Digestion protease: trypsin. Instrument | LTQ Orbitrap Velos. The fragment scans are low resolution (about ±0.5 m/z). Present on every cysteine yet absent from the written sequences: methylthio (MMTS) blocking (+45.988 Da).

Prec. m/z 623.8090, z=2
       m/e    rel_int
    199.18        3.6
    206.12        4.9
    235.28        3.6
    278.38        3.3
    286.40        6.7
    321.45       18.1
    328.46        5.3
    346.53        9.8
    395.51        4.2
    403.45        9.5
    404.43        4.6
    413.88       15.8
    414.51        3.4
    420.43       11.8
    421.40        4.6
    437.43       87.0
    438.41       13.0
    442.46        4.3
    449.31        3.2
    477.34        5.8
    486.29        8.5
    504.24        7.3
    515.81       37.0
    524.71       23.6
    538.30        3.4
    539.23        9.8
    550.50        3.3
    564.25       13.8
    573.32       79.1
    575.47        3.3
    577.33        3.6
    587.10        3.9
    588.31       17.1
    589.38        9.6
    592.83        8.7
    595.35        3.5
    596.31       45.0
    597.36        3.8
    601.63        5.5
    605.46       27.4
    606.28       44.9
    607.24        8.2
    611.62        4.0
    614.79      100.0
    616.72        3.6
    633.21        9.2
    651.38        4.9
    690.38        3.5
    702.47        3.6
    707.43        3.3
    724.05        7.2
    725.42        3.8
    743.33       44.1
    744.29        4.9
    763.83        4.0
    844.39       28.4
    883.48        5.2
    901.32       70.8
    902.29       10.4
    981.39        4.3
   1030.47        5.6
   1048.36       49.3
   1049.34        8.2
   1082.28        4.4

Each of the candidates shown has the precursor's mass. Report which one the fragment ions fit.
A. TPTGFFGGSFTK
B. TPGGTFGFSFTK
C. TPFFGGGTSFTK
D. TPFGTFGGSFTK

Choice D (TPFGTFGGSFTK).

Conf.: high, 99%
Labelled peaks:
b2 199.18
b4 403.45
y8-H2O^2 413.88
b5-H2O 486.29
b5 504.24
y10^2 524.71
y5 539.23
y11-H2O^2 564.25
y11^2 573.32
y6 596.31
y6 M+1 597.36
p-H2O^2 614.79
b6-H2O 633.21
b6 651.38
b7-H2O 690.38
y7-H2O 725.42
y7 743.33
y7 M+1 744.29
y8 844.39
y9-H2O 883.48
y9 901.32
y9 M+1 902.29
b10-H2O 981.39
y10-H2O 1030.47
y10 1048.36
y10 M+1 1049.34